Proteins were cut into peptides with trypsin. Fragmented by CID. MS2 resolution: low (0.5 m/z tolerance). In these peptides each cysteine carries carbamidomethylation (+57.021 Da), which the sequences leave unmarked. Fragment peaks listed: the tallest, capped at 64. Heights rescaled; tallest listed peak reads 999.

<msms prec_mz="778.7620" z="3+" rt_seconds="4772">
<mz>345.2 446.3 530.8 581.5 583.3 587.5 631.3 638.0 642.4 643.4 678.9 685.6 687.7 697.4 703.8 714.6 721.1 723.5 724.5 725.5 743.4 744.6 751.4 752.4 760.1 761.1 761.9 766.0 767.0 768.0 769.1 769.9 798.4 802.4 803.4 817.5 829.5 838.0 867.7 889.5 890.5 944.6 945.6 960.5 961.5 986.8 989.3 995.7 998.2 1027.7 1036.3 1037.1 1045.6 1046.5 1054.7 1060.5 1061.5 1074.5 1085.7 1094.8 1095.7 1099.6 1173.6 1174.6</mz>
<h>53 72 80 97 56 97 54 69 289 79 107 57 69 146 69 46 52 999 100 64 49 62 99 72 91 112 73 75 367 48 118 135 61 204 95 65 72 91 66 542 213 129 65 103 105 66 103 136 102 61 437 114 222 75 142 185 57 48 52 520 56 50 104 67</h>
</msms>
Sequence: ILLGSVTNYVLSNASCPVTVVK (0.99)
PTMs: only the fixed ones | Elemental formula: C104H176N26O32S | Precursor mass error: -1.0 ppm | Cleavages seen: 15 of 21 | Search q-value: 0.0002
Peak identities:
345.2  y3
446.3  y4
642.4  y6
802.4  y7
889.5  y8
960.5  y9
1074.5  y10
581.5  y11²⁺
638.0  y12²⁺
769.1  y14²⁺
998.2  y19²⁺
1054.7  y20²⁺
583.3  b6
798.4  b8
961.5  b9
1060.5  b10
530.8  b10²⁺
1173.6  b11
587.5  b11²⁺
723.5  b14²⁺
767.0  b15²⁺
995.7  b19²⁺
1094.8  b21²⁺
838.0  b16-H2O²⁺
1036.3  b20-H2O²⁺
1085.7  b21-H2O²⁺
643.4  y6+i
803.4  y7+i
890.5  y8+i
1061.5  b10+i
1174.6  b11+i